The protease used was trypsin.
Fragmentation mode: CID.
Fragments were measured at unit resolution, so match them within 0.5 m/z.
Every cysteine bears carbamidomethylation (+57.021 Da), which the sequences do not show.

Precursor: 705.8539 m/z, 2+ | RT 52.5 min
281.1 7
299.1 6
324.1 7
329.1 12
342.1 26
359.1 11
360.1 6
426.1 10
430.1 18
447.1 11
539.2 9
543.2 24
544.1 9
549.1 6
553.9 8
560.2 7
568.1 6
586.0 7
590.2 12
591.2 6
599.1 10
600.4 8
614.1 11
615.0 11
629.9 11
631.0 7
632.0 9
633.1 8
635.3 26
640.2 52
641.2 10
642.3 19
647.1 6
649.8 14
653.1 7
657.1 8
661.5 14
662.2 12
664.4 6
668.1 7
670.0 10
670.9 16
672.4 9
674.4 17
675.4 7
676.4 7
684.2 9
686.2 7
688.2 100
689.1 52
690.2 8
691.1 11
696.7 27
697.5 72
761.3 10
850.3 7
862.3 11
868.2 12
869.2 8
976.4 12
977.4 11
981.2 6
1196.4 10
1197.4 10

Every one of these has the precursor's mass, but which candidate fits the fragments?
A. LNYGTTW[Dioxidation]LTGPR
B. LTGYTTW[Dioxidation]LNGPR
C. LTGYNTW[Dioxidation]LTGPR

Answer C: LTGYNTW[Dioxidation]LTGPR. The matched b and y ions number 9 for A, 5 for B and 12 for C.

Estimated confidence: 90%
Fragment annotation: y3 (329.1), y4 (430.1), y5 (543.2), y5 M+1 (544.1), b5 (549.1), y11-H2O²⁺ (640.2), prec-H2O²⁺ (696.7), y6 (761.3), b7-H2O (850.3), y7 (862.3), b7 (868.2), b7 M+1 (869.2), y8 (976.4), b8 (981.2), y10 (1196.4)